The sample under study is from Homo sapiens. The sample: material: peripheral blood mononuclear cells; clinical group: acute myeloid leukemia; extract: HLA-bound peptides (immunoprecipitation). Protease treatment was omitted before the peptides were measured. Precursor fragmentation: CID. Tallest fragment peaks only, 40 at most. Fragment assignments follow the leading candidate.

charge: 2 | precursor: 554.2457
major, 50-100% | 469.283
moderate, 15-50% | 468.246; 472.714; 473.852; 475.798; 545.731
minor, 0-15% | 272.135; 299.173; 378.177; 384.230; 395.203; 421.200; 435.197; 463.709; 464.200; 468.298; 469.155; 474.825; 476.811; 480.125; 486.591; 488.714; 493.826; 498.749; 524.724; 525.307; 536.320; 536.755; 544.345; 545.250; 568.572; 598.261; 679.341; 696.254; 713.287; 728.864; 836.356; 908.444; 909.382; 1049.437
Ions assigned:
ion	m/z
y3	395.203
y6	836.356
b2	272.135
b3	435.197
b4	598.261
b5	713.287
b7 2+	463.709
y3-NH3	378.177
b7-NH3	909.382
prec-NH3 2+	545.731
Likeliest peptide: RDYYDRGY
Chance of being right: 0.99
Also possible: none found
Formula: C49H66N14O16 | Cleavages seen: 5 of 7 | Taxon: Homo sapiens | Precursor neutral mass: 1106.477 Da | Order not shown by the fragments: R1-D2, R6-G7